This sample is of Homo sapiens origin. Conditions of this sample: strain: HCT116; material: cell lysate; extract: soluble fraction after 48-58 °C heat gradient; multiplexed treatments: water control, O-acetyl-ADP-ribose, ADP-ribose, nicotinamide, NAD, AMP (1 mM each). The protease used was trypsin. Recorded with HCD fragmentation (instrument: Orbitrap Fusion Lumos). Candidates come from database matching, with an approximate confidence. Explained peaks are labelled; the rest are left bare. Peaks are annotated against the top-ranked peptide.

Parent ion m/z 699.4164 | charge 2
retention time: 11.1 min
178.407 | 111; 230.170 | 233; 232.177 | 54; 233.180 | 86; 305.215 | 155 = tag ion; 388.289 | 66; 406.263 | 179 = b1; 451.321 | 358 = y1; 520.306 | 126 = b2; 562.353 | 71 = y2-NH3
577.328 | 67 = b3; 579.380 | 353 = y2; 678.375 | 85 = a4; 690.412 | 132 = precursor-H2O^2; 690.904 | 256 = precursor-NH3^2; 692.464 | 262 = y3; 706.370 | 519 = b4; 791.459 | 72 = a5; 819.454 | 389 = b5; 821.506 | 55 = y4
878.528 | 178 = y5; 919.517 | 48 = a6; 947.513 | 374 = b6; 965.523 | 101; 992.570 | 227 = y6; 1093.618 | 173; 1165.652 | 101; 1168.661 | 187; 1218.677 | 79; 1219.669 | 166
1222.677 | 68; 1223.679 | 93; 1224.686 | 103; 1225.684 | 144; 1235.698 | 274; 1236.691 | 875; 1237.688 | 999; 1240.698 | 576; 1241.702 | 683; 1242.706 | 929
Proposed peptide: [TMTpro]-TNGEIQK[TMTpro]
How sure: 99%
Modified residues: a TMTpro tag on the N-terminus and a TMTpro tag on K7 | Formula: C48[13C]14H106N12[15N]4O19 | Theoretical neutral mass: 1396.8171 Da | Mass error: +0.8 ppm | Explained intensity: 39% | Bond coverage: 6 of 6 | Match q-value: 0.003 | Organism: Homo sapiens | Observed mass: 1396.818 Da | Termini: one end was not made by the enzyme